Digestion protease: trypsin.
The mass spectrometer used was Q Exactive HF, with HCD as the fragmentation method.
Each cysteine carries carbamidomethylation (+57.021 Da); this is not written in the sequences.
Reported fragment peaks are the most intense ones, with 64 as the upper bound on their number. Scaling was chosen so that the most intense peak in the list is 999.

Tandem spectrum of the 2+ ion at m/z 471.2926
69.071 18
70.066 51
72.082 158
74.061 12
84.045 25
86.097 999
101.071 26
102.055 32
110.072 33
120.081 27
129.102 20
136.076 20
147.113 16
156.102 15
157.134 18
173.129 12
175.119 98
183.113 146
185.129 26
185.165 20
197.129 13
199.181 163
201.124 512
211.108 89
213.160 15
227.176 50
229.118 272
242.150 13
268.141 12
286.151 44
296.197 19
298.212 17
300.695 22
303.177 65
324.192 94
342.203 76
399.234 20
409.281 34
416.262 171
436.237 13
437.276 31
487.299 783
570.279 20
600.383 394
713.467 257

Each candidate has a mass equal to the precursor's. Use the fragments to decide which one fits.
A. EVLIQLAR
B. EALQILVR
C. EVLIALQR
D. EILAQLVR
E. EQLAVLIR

Choose C, EVLIALQR.

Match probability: 99%
Fragment matches: imm. V 72.082; imm. E-18 84.045; imm. L/I 86.097; imm. Q 101.071; a1 102.055; internal IA-28 157.134; y1 175.119; internal IA 185.129; internal VL-28 185.165; internal LI-28 199.181; a2 201.124; b2-18 211.108; internal VL 213.160; internal LI 227.176; b2 229.118; internal LQ 242.150; y2-17 286.151; internal LIA 298.212; y5(2+) 300.695; y2 303.177; b3-18 324.192; b3 342.203; y3-17 399.234; y3 416.262; b4-18 437.276; y4 487.299; y5 600.383; y6 713.467